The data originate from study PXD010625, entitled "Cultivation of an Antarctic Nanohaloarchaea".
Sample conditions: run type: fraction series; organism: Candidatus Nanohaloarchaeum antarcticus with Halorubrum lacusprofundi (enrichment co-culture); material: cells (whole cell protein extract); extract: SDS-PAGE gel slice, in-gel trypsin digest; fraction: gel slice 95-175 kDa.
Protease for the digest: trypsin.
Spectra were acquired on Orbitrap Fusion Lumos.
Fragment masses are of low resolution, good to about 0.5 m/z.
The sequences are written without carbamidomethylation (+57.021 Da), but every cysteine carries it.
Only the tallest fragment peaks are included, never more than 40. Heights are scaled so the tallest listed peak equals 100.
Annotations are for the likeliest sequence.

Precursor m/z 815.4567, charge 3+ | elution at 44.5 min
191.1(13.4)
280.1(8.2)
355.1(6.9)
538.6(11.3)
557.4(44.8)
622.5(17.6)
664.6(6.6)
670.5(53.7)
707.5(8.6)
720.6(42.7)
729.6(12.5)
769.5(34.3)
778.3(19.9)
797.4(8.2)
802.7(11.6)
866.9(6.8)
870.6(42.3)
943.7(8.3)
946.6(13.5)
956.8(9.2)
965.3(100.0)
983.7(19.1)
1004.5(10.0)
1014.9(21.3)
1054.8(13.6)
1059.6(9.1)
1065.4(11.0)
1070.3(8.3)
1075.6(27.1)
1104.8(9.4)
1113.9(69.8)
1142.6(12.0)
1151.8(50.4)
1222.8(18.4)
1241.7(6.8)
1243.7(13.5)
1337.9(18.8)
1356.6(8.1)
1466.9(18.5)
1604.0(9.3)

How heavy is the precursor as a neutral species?
That works out to 2443.348 Da: (m/z − 1.00728) × 3.

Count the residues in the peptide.
Residues: 23.

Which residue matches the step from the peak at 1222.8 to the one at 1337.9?
The gap equals 115.1 and corresponds to aspartate (D), which has a residue mass of 115.0.

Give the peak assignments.
* 557.4 = y5
* 670.5 = y6 +L
* 769.5 = y7 +V
* 870.6 = y8 +T
* 983.7 = y9 +L
* 1054.8 = y10 +A
* 1151.8 = y11 +P
* 1222.8 = y12 +A
* 1337.9 = y13 +D
* 1466.9 = y14 +E
* 1604.0 = y15 +H
* 802.7 = y15^2+
* 866.9 = y16^2+ +E
* 965.3 = y18^2+ +PV
* 1014.9 = y19^2+ +V
* 1065.4 = y20^2+ +T
* 1113.9 = y21^2+ +P
* 1104.8 = y21-18^2+
* 1070.3 = b21-18^2+
* 191.1 = a2

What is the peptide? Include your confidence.
AFPTVPVEHEDAPALTVLGVLLR (99%)